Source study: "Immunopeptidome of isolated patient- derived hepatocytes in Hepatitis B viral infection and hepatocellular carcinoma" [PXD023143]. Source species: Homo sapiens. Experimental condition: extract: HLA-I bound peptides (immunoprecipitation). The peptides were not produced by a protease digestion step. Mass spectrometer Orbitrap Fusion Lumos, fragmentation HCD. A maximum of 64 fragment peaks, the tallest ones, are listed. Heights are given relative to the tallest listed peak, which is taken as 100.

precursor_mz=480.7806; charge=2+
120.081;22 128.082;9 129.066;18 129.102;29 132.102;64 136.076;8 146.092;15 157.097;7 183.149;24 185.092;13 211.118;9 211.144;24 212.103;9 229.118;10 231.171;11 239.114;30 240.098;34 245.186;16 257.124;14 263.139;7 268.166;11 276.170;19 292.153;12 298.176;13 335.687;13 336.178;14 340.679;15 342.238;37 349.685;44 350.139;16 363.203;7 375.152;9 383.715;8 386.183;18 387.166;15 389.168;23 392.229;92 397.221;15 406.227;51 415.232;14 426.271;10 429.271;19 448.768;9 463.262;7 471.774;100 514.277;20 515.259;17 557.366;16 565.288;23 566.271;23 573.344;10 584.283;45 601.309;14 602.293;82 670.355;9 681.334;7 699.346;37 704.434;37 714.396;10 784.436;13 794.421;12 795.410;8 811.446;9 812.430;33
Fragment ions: immonium F = 120.081, y(1) = 132.102, int SP-CO = 157.097, int PL-CO = 183.149, int SP = 185.092, int PL = 211.144, b(2)-H2O = 239.114, b(2)-NH3 = 240.098, y(2) = 245.186, b(2) = 257.124, int FK = 276.170, int SPL = 298.176, y(3) = 342.238, b(6)-H2O++ = 349.685, int FKS = 363.203, b(3)-H2O = 386.183, b(3)-NH3 = 387.166, b(7)-H2O++ = 406.227, b(7)++ = 415.232, int KSPL = 426.271, y(4) = 429.271, precursor-H2O++ = 471.774, b(4)-H2O = 514.277, b(4)-NH3 = 515.259, y(5) = 557.366, b(5)-H2O = 601.309, b(5)-NH3 = 602.293, b(6)-NH3 = 699.346, y(6) = 704.434, b(7)-H2O = 811.446, b(7)-NH3 = 812.430
Candidate sequences:
* QQFKSPLL (99%)
Theoretical neutral mass: 959.5440 Da; Precursor error: +2.7 ppm; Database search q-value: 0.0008; From protein: Translocation protein SEC63 homolog (SEC63, Q9UGP8); Taxon: Homo sapiens